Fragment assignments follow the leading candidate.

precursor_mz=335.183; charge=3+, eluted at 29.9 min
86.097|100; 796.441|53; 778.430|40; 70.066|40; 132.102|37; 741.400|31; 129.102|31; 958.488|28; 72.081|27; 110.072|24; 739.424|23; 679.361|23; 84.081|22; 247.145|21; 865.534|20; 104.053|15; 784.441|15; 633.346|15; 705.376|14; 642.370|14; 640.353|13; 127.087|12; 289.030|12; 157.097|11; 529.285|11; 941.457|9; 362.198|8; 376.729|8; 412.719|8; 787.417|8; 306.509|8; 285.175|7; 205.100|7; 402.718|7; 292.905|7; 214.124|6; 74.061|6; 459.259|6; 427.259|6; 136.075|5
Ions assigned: y1+ +L (132.102); b7+ (640.353); b8+ +T (741.400); b8-H2O++ (362.198); a2+ (127.087); imm(P) (70.066); imm(T) (74.061); imm(K-NH3) (84.081); imm(L/I) (86.097); imm(M) (104.053)
Top candidate: GPRGSGKTML - 90%
Modified residues: none | Formula: C41H74N14O13S | Explained intensity: 37% | Cleavages seen: 3 of 9 | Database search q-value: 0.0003 | Neutral mass: 1002.527 Da

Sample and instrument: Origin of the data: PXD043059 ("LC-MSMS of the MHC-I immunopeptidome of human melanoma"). Material from Homo sapiens was analysed. Experimental condition: extract: MHC class I immunoprecipitated peptides. Sample preparation did not include digestion with a protease. Mass spectrometer: orbitrap.